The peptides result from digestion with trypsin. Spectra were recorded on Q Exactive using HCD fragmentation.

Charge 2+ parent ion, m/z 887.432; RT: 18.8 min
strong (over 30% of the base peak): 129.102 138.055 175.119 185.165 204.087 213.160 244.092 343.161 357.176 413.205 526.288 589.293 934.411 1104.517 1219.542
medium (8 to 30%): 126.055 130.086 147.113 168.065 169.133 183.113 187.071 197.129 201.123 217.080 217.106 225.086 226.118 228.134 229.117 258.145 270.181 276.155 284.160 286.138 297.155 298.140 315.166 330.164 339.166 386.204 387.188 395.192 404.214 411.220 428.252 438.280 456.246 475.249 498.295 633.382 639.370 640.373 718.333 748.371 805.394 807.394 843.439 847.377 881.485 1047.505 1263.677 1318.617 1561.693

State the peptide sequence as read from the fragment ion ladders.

The precursor appears at m/z 887.432 with charge 2+; its neutral mass is 1772.849 Da.

y ions read from the C-terminal end; the starting point is water plus a proton (19.018):
y1 147.113: +128.095 = K
y2 276.155: +129.042 = E
y3 404.214: +128.059 = Q
y4 475.249: +71.035 = A
y5 589.293: +114.044 = N
y6 718.333: +129.040 = E
y7 847.377: +129.044 = E
y8 934.411: +87.034 = S
y9 1047.505: +113.094 = L/I
y10 1104.517: +57.012 = G
y11 1219.542: +115.025 = D
y12 1318.617: +99.075 = V
y 1561.693: +243.076 = a gap that could be D + Q, or E + N
Step from the final y ion to the whole peptide (MH+): 212.16 = a gap that could be L/I + V

b series, N-terminal end first, starting from the mass of a proton (1.007):
b2 213.160: +212.153 = a gap that could be L/I + V
b3 270.181: +57.021 = G
b 456.246: +186.065 = a gap that could be W, or A + D, or E + G

Partial sequence: <gap 212.153>G<gap 186.065>VDGLSEENAQEK. I and L are not distinguished.

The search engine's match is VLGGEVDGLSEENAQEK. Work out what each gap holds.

- VL: calculated 212.152, observed 212.153
- GE: calculated 186.064, observed 186.065
Its calculated mass is 1772.843 Da, and the precursor gives 1772.849.

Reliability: firm
Peaks accounted for: 129.102 -> y1-H2O, 130.086 -> y1-NH3, 147.113 -> y1, 185.165 -> a2, 213.160 -> b2, 228.134 -> internal-LGG, 244.092 -> internal-GGE, 258.145 -> y2-H2O, 270.181 -> b3, 276.155 -> y2, 286.138 -> internal-GEV, 330.164 -> internal-LSE, 343.161 -> internal-GGEV, 357.176 -> internal-LGGE, 386.204 -> y3-H2O, 387.188 -> y3-NH3, 404.214 -> y3, 428.252 -> a5, 456.246 -> b5, 475.249 -> y4, 589.293 -> y5, 718.333 -> y6, 847.377 -> y7, 934.411 -> y8, 1047.505 -> y9, 1104.517 -> y10, 1219.542 -> y11, 1318.617 -> y12, 1561.693 -> y15